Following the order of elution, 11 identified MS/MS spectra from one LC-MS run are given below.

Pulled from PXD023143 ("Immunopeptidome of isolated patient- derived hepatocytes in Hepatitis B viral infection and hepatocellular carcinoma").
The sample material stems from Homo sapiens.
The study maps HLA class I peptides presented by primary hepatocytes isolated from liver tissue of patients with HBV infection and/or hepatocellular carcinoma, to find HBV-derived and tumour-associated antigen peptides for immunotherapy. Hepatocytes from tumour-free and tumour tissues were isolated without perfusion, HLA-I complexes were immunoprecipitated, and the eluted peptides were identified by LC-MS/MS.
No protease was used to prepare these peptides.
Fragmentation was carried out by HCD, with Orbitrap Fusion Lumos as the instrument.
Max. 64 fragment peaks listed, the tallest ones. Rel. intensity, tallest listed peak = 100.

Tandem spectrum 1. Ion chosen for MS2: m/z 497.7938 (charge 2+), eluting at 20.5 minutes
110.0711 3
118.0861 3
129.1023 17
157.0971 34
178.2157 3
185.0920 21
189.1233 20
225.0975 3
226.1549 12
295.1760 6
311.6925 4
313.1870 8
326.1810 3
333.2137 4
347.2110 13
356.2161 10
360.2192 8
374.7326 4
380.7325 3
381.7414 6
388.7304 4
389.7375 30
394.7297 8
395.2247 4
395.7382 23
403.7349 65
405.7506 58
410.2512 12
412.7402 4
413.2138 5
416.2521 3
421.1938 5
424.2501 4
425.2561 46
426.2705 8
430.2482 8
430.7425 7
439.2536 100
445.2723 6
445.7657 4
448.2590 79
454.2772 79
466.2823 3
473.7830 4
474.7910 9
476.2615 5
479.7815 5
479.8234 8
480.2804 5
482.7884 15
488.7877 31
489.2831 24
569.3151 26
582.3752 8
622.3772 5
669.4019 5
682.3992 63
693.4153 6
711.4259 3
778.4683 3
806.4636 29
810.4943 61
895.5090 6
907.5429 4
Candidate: SPKIRSHAV, 0.99
Modifications: none | Elemental formula: C43H75N15O12 | Backbone bonds with an ion: 8 of 8 | Species: Homo sapiens
Annotated peaks:
- 110.0711: imm(H)
- 118.0861: y_1
- 157.0971: a_2
- 185.0920: b_2
- 189.1233: y_2
- 225.0975: internal-SH
- 226.1549: internal-PK
- 295.1760: b_3-H2O
- 313.1870: b_3
- 326.1810: y_3
- 394.7297: b_7-H2O(2+)
- 395.2247: b_7-NH3(2+)
- 403.7349: b_7(2+)
- 405.7506: y_7(2+)
- 413.2138: y_4
- 426.2705: b_4
- 430.2482: b_8-H2O(2+)
- 430.7425: b_8-NH3(2+)
- 439.2536: b_8(2+)
- 445.2723: y_8-H2O(2+)
- 445.7657: y_8-NH3(2+)
- 454.2772: y_8(2+)
- 488.7877: precursor-H2O(2+)
- 489.2831: precursor-NH3(2+)
- 569.3151: y_5
- 582.3752: b_5
- 669.4019: b_6
- 682.3992: y_6
- 778.4683: a_7
- 806.4636: b_7
- 810.4943: y_7
- 907.5429: y_8

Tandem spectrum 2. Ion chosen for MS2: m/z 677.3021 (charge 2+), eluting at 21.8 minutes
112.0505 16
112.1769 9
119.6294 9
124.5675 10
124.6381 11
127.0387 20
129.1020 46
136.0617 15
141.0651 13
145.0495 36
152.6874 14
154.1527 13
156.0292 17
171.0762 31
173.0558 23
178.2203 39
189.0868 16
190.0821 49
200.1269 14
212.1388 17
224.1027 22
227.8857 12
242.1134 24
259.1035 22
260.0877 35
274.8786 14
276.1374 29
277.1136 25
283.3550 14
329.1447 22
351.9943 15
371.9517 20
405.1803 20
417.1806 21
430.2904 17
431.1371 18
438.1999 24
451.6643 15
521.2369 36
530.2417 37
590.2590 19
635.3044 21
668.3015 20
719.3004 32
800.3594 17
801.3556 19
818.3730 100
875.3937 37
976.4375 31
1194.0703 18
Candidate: M(ox)KENAEVGTTSNG, 0.99
Modifications: oxidation on M1 | Elemental formula: C52H88N16O24S | Backbone bonds with an ion: 9 of 12 | Species: Homo sapiens
Annotated peaks:
- 171.0762: internal-TS-H2O
- 173.0558: y_2-NH3
- 189.0868: internal-TS
- 190.0821: y_2
- 212.1388: b_2-CH4SO
- 259.1035: y_3-H2O
- 260.0877: y_3-NH3
- 276.1374: b_2
- 277.1136: y_3
- 405.1803: b_3
- 438.1999: b_8(2+)
- 530.2417: b_10-H2O(2+)
- 590.2590: b_5
- 635.3044: y_7
- 668.3015: precursor-H2O(2+)
- 719.3004: b_6
- 800.3594: b_7-H2O
- 818.3730: b_7
- 875.3937: b_8
- 976.4375: b_9

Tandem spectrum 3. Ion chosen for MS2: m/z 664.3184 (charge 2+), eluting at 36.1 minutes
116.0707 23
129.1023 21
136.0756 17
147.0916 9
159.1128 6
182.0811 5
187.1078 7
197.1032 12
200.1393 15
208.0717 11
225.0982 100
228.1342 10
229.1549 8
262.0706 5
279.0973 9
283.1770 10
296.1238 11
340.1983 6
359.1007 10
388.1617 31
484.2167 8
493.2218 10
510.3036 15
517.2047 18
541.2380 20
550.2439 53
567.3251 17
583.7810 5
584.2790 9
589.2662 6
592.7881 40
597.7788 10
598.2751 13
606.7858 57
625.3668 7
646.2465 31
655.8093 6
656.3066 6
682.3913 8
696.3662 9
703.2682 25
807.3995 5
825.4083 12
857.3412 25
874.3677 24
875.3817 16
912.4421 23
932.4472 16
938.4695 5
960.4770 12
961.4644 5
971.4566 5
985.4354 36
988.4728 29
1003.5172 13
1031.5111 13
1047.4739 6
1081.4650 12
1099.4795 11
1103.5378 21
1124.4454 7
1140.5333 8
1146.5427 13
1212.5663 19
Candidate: SHYEEGPGKNLP, 0.99
Modifications: none | Elemental formula: C58H86N16O20 | Backbone bonds with an ion: 9 of 11 | Species: Homo sapiens
Annotated peaks:
- 116.0707: y_1
- 136.0756: imm(Y)
- 197.1032: a_2
- 200.1393: internal-NL-CO
- 225.0982: b_2
- 228.1342: internal-NL
- 229.1549: y_2
- 283.1770: internal-PGK
- 340.1983: internal-GPGK
- 388.1617: b_3
- 484.2167: b_9-H2O(2+)
- 493.2218: b_9(2+)
- 510.3036: internal-PGKNL
- 517.2047: b_4
- 541.2380: b_10-H2O(2+)
- 550.2439: b_10(2+)
- 597.7788: b_11-H2O(2+)
- 598.2751: b_11-NH3(2+)
- 606.7858: b_11(2+)
- 625.3668: y_6
- 646.2465: b_5
- 655.8093: precursor-NH3(2+)
- 656.3066: precursor-NH3(2+) M+1
- 682.3913: y_7
- 703.2682: b_6
- 857.3412: b_8
- 985.4354: b_9
- 1081.4650: b_10-H2O
- 1099.4795: b_10
- 1103.5378: y_10
- 1212.5663: b_11

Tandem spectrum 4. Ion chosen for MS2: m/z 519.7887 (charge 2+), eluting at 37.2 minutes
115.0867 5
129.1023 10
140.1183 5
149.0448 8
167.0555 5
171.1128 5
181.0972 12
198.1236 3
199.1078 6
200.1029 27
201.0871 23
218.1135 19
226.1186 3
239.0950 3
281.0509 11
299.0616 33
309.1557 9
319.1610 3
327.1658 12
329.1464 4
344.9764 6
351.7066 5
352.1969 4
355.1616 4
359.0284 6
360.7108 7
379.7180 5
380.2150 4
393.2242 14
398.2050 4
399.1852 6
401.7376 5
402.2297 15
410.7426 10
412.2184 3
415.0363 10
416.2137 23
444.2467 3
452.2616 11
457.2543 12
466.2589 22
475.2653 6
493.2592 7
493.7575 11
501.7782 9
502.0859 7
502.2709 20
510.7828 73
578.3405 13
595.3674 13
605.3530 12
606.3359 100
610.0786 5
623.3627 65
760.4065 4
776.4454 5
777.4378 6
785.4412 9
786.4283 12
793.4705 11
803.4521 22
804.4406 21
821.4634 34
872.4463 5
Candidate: QPRAGLPTQA, 0.99
Modifications: none | Elemental formula: C44H75N15O14 | Backbone bonds with an ion: 5 of 9 | Species: Homo sapiens
Annotated peaks:
- 171.1128: internal-GL
- 181.0972: internal-PT-H2O
- 198.1236: a_2
- 199.1078: internal-PT
- 200.1029: y_2-H2O
- 201.0871: y_2-NH3
- 218.1135: y_2
- 226.1186: b_2
- 309.1557: internal-PTQ-H2O
- 319.1610: y_3
- 327.1658: internal-PTQ
- 351.7066: b_7-H2O(2+)
- 352.1969: b_7-NH3(2+)
- 360.7108: b_7(2+)
- 398.2050: y_4-H2O
- 399.1852: y_4-NH3
- 402.2297: b_8-H2O(2+)
- 416.2137: y_4
- 466.2589: b_9-H2O(2+)
- 475.2653: b_9(2+)
- 510.7828: precursor-H2O(2+)
- 595.3674: a_6
- 605.3530: b_6-H2O
- 606.3359: b_6-NH3
- 623.3627: b_6
- 793.4705: a_8
- 803.4521: b_8-H2O
- 804.4406: b_8-NH3
- 821.4634: b_8

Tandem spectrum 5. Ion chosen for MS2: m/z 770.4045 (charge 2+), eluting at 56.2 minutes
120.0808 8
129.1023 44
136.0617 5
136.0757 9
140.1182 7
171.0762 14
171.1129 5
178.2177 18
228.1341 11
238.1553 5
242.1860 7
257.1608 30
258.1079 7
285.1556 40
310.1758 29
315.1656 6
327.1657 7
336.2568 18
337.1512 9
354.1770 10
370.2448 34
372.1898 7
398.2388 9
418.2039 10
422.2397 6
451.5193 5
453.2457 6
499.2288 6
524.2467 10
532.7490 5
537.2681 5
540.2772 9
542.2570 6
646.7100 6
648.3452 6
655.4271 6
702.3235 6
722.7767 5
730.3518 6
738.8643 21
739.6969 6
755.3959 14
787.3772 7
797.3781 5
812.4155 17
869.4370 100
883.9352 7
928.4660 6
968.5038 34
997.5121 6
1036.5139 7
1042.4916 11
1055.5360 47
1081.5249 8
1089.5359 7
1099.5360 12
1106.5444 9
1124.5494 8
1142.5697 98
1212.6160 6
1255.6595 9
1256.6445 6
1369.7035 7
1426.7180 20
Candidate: IGGGLSSVGGGSSTIKY, 0.99
Modifications: none | Elemental formula: C66H110N18O24 | Backbone bonds with an ion: 11 of 16
Annotated peaks:
- 136.0757: imm(Y)
- 171.1129: b_2
- 228.1341: b_3
- 242.1860: internal-IK
- 257.1608: a_4
- 285.1556: b_4
- 310.1758: y_2
- 315.1656: internal-GGLS
- 370.2448: a_5
- 398.2388: b_5
- 755.3959: y_7
- 812.4155: y_8
- 869.4370: y_9
- 968.5038: y_10
- 1055.5360: y_11
- 1099.5360: b_14-H2O
- 1124.5494: y_12-H2O
- 1142.5697: y_12
- 1212.6160: b_15-H2O
- 1255.6595: y_13
- 1369.7035: y_15
- 1426.7180: y_16

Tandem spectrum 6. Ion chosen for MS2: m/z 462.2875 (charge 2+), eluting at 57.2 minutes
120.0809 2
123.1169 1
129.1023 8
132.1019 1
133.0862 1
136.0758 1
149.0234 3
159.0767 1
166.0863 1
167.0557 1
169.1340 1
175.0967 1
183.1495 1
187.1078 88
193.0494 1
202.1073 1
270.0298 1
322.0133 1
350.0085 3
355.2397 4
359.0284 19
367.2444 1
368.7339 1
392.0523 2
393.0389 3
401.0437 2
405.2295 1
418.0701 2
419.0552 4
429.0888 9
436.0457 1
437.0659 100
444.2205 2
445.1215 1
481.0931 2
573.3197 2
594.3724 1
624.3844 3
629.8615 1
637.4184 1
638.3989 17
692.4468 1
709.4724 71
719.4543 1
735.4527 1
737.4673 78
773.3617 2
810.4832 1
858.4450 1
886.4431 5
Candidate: LPRLTGVPA, 0.98
Modifications: none | Elemental formula: C42H74N12O11 | Backbone bonds with an ion: 4 of 8 | Species: Homo sapiens
Annotated peaks:
- 159.0767: internal-TG
- 183.1495: a_2
- 187.1078: y_2
- 367.2444: b_3
- 624.3844: internal-PRLTGV
- 638.3989: b_6
- 709.4724: a_7
- 719.4543: b_7-H2O
- 737.4673: b_7
- 810.4832: y_8

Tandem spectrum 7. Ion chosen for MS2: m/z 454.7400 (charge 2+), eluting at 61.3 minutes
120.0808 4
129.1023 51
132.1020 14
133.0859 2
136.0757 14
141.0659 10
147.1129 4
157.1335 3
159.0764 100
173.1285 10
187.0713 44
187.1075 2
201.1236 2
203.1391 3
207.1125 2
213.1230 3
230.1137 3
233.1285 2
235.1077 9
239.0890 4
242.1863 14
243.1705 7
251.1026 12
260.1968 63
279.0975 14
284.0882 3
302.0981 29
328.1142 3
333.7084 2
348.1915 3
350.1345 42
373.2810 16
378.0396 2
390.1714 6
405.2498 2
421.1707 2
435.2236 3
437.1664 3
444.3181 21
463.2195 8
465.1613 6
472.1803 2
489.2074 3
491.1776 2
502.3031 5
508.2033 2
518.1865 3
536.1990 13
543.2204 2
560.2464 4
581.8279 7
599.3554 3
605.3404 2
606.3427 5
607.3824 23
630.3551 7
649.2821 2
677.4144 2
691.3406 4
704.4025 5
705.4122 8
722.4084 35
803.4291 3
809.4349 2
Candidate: DADYAIKI, 0.99
Modifications: none | Elemental formula: C41H65N9O14 | Backbone bonds with an ion: 6 of 7 | Species: Homo sapiens
Annotated peaks:
- 132.1020: y_1
- 136.0757: imm(Y)
- 159.0764: a_2
- 187.0713: b_2
- 207.1125: internal-YA-CO
- 235.1077: internal-YA
- 242.1863: y_2-H2O
- 243.1705: y_2-NH3
- 251.1026: internal-DY-CO
- 260.1968: y_2
- 279.0975: internal-DY
- 284.0882: b_3-H2O
- 302.0981: b_3
- 348.1915: internal-YAI
- 350.1345: internal-ADY
- 373.2810: y_3
- 421.1707: internal-ADYA
- 437.1664: a_4
- 444.3181: y_4
- 463.2195: internal-DYAI
- 465.1613: b_4
- 508.2033: a_5
- 518.1865: b_5-H2O
- 536.1990: b_5
- 607.3824: y_5
- 649.2821: b_6
- 704.4025: y_6-H2O
- 722.4084: y_6

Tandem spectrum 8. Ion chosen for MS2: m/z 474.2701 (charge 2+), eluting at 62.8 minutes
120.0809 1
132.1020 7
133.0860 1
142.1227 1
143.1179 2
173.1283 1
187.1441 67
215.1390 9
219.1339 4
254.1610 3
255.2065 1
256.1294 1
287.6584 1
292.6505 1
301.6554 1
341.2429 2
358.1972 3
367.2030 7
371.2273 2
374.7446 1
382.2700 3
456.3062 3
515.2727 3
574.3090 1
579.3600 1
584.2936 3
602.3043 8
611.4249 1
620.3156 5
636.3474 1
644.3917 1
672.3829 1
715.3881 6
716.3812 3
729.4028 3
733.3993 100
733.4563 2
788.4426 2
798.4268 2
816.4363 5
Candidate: TLPRGFGSL, 0.99
Modifications: none | Elemental formula: C43H70N12O12 | Backbone bonds with an ion: 5 of 8 | Species: Homo sapiens
Annotated peaks:
- 120.0809: imm(F)
- 132.1020: y_1
- 187.1441: a_2
- 215.1390: b_2
- 219.1339: y_2
- 254.1610: internal-PR
- 358.1972: y_7-H2O(2+)
- 367.2030: y_7(2+)
- 515.2727: internal-PRGFG
- 602.3043: internal-PRGFGS
- 636.3474: y_6
- 644.3917: a_6
- 672.3829: b_6
- 715.3881: y_7-H2O
- 729.4028: b_7
- 733.3993: y_7
- 788.4426: a_8
- 798.4268: b_8-H2O
- 816.4363: b_8

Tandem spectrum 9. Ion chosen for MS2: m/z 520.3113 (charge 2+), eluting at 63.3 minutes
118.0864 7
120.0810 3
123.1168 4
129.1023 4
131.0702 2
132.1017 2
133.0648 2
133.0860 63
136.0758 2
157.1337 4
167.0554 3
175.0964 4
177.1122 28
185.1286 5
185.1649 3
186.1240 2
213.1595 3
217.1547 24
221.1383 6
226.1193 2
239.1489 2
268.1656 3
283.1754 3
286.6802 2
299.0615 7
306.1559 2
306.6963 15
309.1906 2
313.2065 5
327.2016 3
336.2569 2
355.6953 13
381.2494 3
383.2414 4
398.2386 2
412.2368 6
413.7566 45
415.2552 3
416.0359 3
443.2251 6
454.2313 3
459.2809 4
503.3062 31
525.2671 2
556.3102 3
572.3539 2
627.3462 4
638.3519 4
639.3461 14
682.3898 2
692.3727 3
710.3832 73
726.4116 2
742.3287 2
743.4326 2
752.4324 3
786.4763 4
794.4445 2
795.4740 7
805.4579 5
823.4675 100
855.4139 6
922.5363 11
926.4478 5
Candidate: GKADAPVALVV, 0.99
Modifications: none | Elemental formula: C47H82N12O14 | Backbone bonds with an ion: 6 of 10 | Species: Homo sapiens
Annotated peaks:
- 118.0864: y_1
- 157.1337: internal-AL-CO
- 185.1286: internal-AL
- 185.1649: internal-LV-CO
- 186.1240: b_2
- 213.1595: internal-LV
- 217.1547: y_2
- 239.1489: b_3-H2O
- 268.1656: internal-APV
- 355.6953: b_8(2+)
- 381.2494: internal-PVAL
- 412.2368: b_9(2+)
- 443.2251: b_5
- 639.3461: b_7
- 682.3898: a_8
- 692.3727: b_8-H2O
- 710.3832: b_8
- 795.4740: a_9
- 805.4579: b_9-H2O
- 823.4675: b_9
- 922.5363: b_10

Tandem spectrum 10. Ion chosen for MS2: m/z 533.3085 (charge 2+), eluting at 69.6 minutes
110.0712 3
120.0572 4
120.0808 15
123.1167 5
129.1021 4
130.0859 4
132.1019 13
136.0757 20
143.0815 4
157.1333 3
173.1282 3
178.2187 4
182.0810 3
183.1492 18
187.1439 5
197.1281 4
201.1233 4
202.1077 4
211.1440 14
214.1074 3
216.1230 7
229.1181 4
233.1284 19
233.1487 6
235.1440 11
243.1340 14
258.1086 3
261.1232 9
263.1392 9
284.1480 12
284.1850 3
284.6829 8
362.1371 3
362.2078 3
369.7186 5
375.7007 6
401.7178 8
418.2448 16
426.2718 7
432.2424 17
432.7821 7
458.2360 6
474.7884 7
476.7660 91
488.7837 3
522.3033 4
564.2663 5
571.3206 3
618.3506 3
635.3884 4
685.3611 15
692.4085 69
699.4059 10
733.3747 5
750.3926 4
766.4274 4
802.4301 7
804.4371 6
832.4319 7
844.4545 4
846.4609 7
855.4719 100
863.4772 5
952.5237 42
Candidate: LPYGLRYIA, 0.99
Modifications: none | Elemental formula: C52H80N12O12 | Backbone bonds with an ion: 7 of 8 | Species: Homo sapiens
Annotated peaks:
- 136.0757: imm(Y)
- 183.1492: a_2
- 211.1440: b_2
- 233.1284: internal-PY-CO
- 261.1232: internal-PY
- 432.2424: b_7(2+)
- 476.7660: y_8(2+)
- 488.7837: b_8(2+)
- 522.3033: y_4
- 635.3884: y_5
- 692.4085: y_6
- 750.3926: internal-PYGLRY
- 855.4719: y_7
- 863.4772: b_7
- 952.5237: y_8

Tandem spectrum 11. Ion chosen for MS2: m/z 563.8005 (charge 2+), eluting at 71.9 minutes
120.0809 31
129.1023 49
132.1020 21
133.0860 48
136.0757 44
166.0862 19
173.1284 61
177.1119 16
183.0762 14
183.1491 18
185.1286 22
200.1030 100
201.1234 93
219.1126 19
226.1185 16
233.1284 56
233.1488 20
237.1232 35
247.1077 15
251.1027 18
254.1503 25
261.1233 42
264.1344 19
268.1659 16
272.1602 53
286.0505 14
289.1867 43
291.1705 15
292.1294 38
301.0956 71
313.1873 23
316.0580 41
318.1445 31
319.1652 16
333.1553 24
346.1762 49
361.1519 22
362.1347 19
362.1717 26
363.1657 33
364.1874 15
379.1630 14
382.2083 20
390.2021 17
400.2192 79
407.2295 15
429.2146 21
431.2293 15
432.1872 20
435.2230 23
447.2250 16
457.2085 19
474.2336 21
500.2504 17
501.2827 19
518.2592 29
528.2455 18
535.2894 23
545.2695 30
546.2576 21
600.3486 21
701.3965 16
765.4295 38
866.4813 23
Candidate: PYTPQFKVF, 0.90
Modifications: none | Elemental formula: C57H79N11O13 | Backbone bonds with an ion: 3 of 8 | Species: Homo sapiens
Annotated peaks:
- 120.0809: imm(F)
- 136.0757: imm(Y)
- 166.0862: y_1
- 233.1284: a_2
- 261.1233: b_2
- 362.1717: b_3
- 765.4295: y_6
- 866.4813: y_7